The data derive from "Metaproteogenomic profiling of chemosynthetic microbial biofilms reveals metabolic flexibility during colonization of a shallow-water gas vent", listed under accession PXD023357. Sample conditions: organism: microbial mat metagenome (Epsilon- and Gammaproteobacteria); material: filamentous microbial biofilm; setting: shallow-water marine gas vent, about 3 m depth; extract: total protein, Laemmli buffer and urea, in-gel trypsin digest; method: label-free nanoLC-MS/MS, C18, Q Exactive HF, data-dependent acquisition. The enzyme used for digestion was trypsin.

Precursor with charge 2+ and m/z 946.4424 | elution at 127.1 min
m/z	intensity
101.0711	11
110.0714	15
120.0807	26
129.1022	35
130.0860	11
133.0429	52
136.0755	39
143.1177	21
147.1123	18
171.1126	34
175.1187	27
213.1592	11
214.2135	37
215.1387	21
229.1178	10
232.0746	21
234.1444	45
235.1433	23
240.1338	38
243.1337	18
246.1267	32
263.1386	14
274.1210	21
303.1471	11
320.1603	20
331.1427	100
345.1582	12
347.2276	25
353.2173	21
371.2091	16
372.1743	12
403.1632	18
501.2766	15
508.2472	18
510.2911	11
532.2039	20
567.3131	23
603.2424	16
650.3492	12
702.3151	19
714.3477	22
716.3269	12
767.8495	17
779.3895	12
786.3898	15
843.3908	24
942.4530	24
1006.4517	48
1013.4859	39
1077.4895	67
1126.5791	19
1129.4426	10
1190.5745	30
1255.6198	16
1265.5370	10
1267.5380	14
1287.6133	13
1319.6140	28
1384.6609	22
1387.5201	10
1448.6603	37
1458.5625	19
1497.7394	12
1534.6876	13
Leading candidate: VAC[+57.0215]IEEIAYEM[+15.9949]GYISK 50%; VAC[+57.0215]LEEIAYEM[+15.9949]GYISK 50%
These differ only by I and L, which have the same mass.
Measured neutral mass: 1890.870 Da
Matched peaks (best match):
129.1022  y(1)-H2O
130.0860  y(1)-NH3
133.0429  imm C(cam)
136.0755  imm Y
143.1177  a(2)
147.1123  y(1)
171.1126  b(2)
215.1387  internal IE-CO
232.0746  internal AC[+57.0215]
234.1444  y(2)
243.1337  internal IE
246.1267  internal C[+57.0215]I-CO
274.1210  internal C[+57.0215]I
303.1471  a(3)
331.1427  b(3)
345.1582  internal AC[+57.0215]I
347.2276  y(3)
372.1743  internal IEE
403.1632  internal C[+57.0215]IE
510.2911  y(4)
532.2039  internal C[+57.0215]IEE
567.3131  y(5)
650.3492  y(6)-CH4SO
702.3151  b(6)
714.3477  y(6)
716.3269  y(12)-NH3^2
779.3895  y(7)-CH4SO
843.3908  y(7)
942.4530  y(8)-CH4SO
1006.4517  y(8)
1013.4859  y(9)-CH4SO
1077.4895  y(9)
1126.5791  y(10)-CH4SO
1190.5745  y(10)
1255.6198  y(11)-CH4SO
1319.6140  y(11)
1384.6609  y(12)-CH4SO
1448.6603  y(12)
1497.7394  y(13)-CH4SO